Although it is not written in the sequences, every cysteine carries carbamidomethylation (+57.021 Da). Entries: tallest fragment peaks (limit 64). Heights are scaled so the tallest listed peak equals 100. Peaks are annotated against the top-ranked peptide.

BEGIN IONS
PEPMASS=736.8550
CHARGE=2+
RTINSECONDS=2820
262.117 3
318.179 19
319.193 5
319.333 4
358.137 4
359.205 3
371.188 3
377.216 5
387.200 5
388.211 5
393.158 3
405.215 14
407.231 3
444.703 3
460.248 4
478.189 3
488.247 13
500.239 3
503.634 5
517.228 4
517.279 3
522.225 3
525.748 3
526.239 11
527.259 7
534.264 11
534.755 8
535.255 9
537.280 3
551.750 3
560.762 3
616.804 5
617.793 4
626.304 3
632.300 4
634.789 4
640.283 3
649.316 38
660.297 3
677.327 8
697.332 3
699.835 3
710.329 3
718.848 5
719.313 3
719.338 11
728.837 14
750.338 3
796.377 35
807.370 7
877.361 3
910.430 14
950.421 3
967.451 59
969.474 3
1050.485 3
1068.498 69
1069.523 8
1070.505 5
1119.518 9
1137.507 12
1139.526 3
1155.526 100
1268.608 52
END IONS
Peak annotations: y3+ 319.193, y6+ 649.316, y7+ 796.377, y8+ 910.430, y9+ 967.451, y10+ 1068.498, y10++ 534.755, y11+ 1155.526, y12+ 1268.608, b3+ 318.179, b4+ 405.215, b7+ 677.327, y6-NH3+ 632.300, y9-NH3+ 950.421, y10-H2O+ 1050.485, y10-H2O++ 525.748, y10-NH3++ 526.239, y12-NH3++ 626.304, y13-NH3++ 699.835, b4-H2O+ 387.200, b5-H2O+ 488.247, b7-NH3+ 660.297, b8-NH3+ 807.370, b11-NH3+ 1137.507, a4+ 377.216, internal NF 262.117, y10++ isotope 535.255
Match: GFISTGNFNESTAK
P(correct): 99%
Mods: none | Calculated mass: 1471.6943 Da | Share of listed intensity explained: 75% | Bonds covered: 8 of 13 | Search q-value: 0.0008 | Protein: Polyphosphate kinase (ppk, A0A1M5IBI1) | Neutral mass: 1471.695 Da | Cleavage: one end was not made by the enzyme

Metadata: The sample material stems from Flavobacterium johnsoniae. The sample: medium: CYE medium. The peptides come from proteins digested with trypsin. Spectra from timsTOF Pro.